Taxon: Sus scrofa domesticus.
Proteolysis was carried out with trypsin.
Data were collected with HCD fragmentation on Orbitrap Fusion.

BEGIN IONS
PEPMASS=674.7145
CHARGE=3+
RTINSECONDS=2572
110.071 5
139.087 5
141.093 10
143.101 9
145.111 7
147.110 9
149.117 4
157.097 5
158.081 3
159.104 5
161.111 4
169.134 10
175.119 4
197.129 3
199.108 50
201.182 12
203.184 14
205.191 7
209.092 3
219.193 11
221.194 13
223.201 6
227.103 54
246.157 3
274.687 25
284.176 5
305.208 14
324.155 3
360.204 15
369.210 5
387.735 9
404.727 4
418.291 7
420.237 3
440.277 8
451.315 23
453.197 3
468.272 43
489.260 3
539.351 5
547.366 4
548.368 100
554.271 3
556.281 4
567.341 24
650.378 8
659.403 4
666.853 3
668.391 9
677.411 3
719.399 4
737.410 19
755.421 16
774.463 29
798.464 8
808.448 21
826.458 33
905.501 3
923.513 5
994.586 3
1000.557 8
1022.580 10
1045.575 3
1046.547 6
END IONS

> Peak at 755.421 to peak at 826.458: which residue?
The gap amounts to 71.037; the matching residue is alanine (A) at residue mass 71.037.

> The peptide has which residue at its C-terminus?
K = lysine.

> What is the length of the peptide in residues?
13 residues.

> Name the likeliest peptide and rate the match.
[+304.2054]-YVTSAPVPEPEPK[+304.2054] (99%)

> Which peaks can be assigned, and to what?
451.315 = y(1), 548.368 = y(2), 274.687 = y(2)^2, 677.411 = y(3), 774.463 = y(4), 387.735 = y(4)^2, 1000.557 = y(6), 468.272 = b(1), 567.341 = b(2), 668.391 = b(3), 755.421 = b(4), 826.458 = b(5), 923.513 = b(6), 1022.580 = b(7), 659.403 = y(3)-H2O, 719.399 = y(11)-H2O^2, 650.378 = b(3)-H2O, 737.410 = b(4)-H2O, 808.448 = b(5)-H2O, 905.501 = b(6)-H2O, 440.277 = a(1), 539.351 = a(2), 798.464 = a(5), 994.586 = a(7), 169.134 = internal-PV-CO, 197.129 = internal-PV, 199.108 = internal-PE-CO, 209.092 = internal-PE-H2O, 227.103 = internal-PE, 324.155 = internal-PEP, 453.197 = internal-PEPE

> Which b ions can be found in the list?
b1, b2, b3, b4, b5, b6 and b7.